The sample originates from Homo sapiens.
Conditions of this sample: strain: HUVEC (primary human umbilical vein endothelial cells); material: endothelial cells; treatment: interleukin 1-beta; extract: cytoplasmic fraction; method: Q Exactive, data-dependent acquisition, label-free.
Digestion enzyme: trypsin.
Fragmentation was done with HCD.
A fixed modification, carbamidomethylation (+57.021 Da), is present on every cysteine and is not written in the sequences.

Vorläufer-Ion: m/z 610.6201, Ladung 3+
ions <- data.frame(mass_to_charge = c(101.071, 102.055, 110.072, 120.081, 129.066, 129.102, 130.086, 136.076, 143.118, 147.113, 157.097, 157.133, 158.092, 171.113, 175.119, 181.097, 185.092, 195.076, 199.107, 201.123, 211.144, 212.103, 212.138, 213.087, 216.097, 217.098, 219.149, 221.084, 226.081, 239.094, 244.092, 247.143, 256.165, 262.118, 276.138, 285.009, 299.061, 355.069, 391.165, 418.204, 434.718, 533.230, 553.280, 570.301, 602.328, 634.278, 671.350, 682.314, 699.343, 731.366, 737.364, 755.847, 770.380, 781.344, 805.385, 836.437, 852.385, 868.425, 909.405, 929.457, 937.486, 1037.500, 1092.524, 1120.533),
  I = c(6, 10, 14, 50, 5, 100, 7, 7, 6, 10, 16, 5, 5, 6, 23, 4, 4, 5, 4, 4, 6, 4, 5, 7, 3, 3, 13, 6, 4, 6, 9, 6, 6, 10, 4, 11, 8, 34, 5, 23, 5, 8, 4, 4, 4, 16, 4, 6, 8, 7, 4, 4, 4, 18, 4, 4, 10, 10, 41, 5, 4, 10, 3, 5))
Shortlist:
* GVVFNEM[+15.9949]KGAFTDNER | 0.99
Mods: oxidation on M7
Precursor error: -1.6 ppm
Share of listed intensity explained: 61%
Backbone bonds with an ion: 10 of 15
From protein: Presequence protease, mitochondrial (PITRM1, Q5JRX3)
Taxon: Homo sapiens
Residues whose order the peaks leave open: G1-V2, F4-M7, N14-E15
Peak identities: y1 (175.12) | y3 (418.20) | y4 (533.23) | y5 (634.28) | y6 (781.34) | y7 (852.39) | y8 (909.41) | y9 (1037.50) | b2 (157.10) | b3 (256.17) | y1-NH3 (158.09) | y10-CH4SO (1120.53) | a2 (129.10) | int. GA-CO (101.07) | int. GA (129.07) | int. NE-CO (216.10) | int. VF-CO (219.15) | int. NE-H2O (226.08) | int. NE (244.09) | int. VF (247.14) | int. FN (262.12) | int. M[+15.9949]K (276.14) | immonium E (102.06) | immonium F (120.08)